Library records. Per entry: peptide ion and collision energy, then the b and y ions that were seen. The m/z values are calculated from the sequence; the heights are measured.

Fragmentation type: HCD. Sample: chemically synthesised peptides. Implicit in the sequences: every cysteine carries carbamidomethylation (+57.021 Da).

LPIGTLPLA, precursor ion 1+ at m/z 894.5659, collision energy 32
203.1390 (6) [y(2)]
211.1441 (71) [b(2)]
300.1918 (83) [y(3)]
324.2282 (17) [b(3)]
381.2496 (16) [b(4)]
413.2758 (20) [y(4)]
482.2973 (100) [b(5)]
595.3813 (67) [b(6)]
684.4291 (1) [y(7)]
692.4341 (6) [b(7)]
781.4818 (9) [y(8)]
805.5182 (6) [b(8)]

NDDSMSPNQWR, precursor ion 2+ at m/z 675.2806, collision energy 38
175.1190 (31) [y(1)]
230.0771 (41) [b(2)]
345.1041 (14) [b(3)]
350.6799 (5) [y(5)(2+)]
361.1983 (19) [y(2)]
432.1361 (13) [b(4)]
489.2568 (8) [y(3)]
603.2997 (9) [y(4)]
700.3525 (100) [y(5)]
787.3846 (89) [y(6)]
918.4250 (30) [y(7)]
1005.4571 (38) [y(8)]
1120.4840 (24) [y(9)]
1235.5110 (3) [y(10)]

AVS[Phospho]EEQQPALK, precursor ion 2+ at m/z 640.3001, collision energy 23
147.1128 (24) [y(1)]
171.1128 (23) [b(2)]
260.1969 (9) [y(2)]
331.2340 (3) [y(3)]
338.1112 (10) [b(3)]
428.2867 (100) [y(4)]
467.1537 (3) [b(4)]
555.2474 (8) [y(9)(2+)]
596.1964 (11) [b(5)]
604.7816 (5) [y(10)(2+)]
684.4039 (30) [y(6)]
724.2549 (9) [b(6)]
813.4465 (31) [y(7)]
852.3135 (22) [b(7)]
942.4891 (15) [y(8)]
1020.4034 (3) [b(9)]
1109.4874 (54) [y(9)]
1133.4874 (10) [b(10)]

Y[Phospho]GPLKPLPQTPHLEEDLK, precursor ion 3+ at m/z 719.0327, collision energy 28
147.1128 (20) [y(1)]
260.1969 (85) [y(2)]
301.0584 (1) [b(2)]
375.2238 (3) [y(3)]
398.1112 (13) [b(3)]
442.2296 (6) [y(7)(2+)]
473.7435 (2) [b(8)(2+)]
490.7560 (38) [y(8)(2+)]
504.2664 (2) [y(4)]
511.1952 (17) [b(4)]
537.7728 (2) [b(9)(2+)]
541.2798 (6) [y(9)(2+)]
588.2966 (6) [b(10)(2+)]
633.3090 (8) [y(5)]
639.2902 (7) [b(5)]
653.8355 (42) [y(11)(2+)]
705.3525 (11) [b(12)(2+)]
710.3776 (7) [y(12)(2+)]
736.3430 (1) [b(6)]
746.3931 (12) [y(6)]
758.9039 (22) [y(13)(2+)]
761.8945 (6) [b(13)(2+)]
822.9514 (14) [y(14)(2+)]
826.4158 (7) [b(14)(2+)]
849.4270 (39) [b(7)]
883.4520 (9) [y(7)]
890.9371 (6) [b(15)(2+)]
948.4506 (100) [b(16)(2+)]
980.5048 (40) [y(8)]
1004.9926 (10) [b(17)(2+)]
1074.5383 (10) [b(9)]
1081.5524 (11) [y(9)]
1175.5861 (10) [b(10)]
1306.6637 (5) [y(11)]

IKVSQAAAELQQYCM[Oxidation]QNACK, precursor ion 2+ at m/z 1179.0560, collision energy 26
242.1863 (40) [b(2)]
307.1435 (55) [y(2)]
341.2547 (32) [b(3)]
378.1806 (32) [y(3)]
492.2235 (45) [y(4)]
556.3453 (27) [b(5)]
620.2820 (30) [y(5)]
627.3824 (40) [b(6)]
698.4196 (77) [b(7)]
767.3174 (23) [y(6)]
769.4567 (82) [b(8)]
898.4993 (100) [b(9)]
927.3481 (68) [y(7)]
1011.5833 (99) [b(10)]
1058.4664 (20) [y(18)(2+)]
1090.4115 (77) [y(8)]
1106.0032 (23) [b(19)(2+)]
1139.6418 (60) [b(11)]
1218.4700 (69) [y(9)]
1267.7004 (42) [b(12)]
1346.5286 (69) [y(10)]
1430.7638 (27) [b(13)]
1459.6127 (63) [y(11)]
1588.6553 (46) [y(12)]
1659.6924 (49) [y(13)]
1730.7295 (52) [y(14)]
1801.7666 (25) [y(15)]

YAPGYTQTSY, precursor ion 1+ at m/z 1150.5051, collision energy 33
182.0812 (6) [y(1)]
235.1077 (4) [b(2)]
269.1132 (7) [y(2)]
370.1609 (7) [y(3)]
389.1819 (7) [b(4)]
498.2195 (7) [y(4)]
552.2453 (5) [b(5)]
599.2672 (7) [y(5)]
653.2930 (4) [b(6)]
762.3304 (2) [y(6)]
781.3515 (3) [b(7)]
819.3519 (1) [y(7)]
882.3992 (2) [b(8)]
916.4047 (100) [y(8)]
969.4312 (2) [b(9)]
987.4418 (3) [y(9)]

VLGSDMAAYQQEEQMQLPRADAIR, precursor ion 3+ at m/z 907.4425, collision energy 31
175.1190 (42) [y(1)]
213.1598 (38) [b(2)]
270.1812 (10) [b(3)]
288.2030 (2) [y(2)]
357.2133 (2) [b(4)]
359.2401 (79) [y(3)]
399.7327 (9) [y(7)(2+)]
456.2747 (6) [y(8)(2+)]
472.2402 (10) [b(5)]
474.2671 (6) [y(4)]
520.3040 (4) [y(9)(2+)]
545.3042 (6) [y(5)]
585.8242 (3) [y(10)(2+)]
603.2807 (3) [b(6)]
649.8535 (20) [y(11)(2+)]
674.3178 (3) [b(7)]
714.3748 (22) [y(12)(2+)]
745.3549 (3) [b(8)]
778.8961 (21) [y(13)(2+)]
798.4581 (8) [y(7)]
842.9254 (30) [y(14)(2+)]
906.9547 (47) [y(15)(2+)]
988.4863 (88) [y(16)(2+)]
1024.0049 (100) [y(17)(2+)]
1059.5234 (73) [y(18)(2+)]
1125.0437 (38) [y(19)(2+)]
1182.5571 (22) [y(20)(2+)]
1226.0732 (12) [y(21)(2+)]
1254.5840 (81) [y(22)(2+)]
1298.6997 (2) [y(11)]
1311.1260 (6) [y(23)(2+)]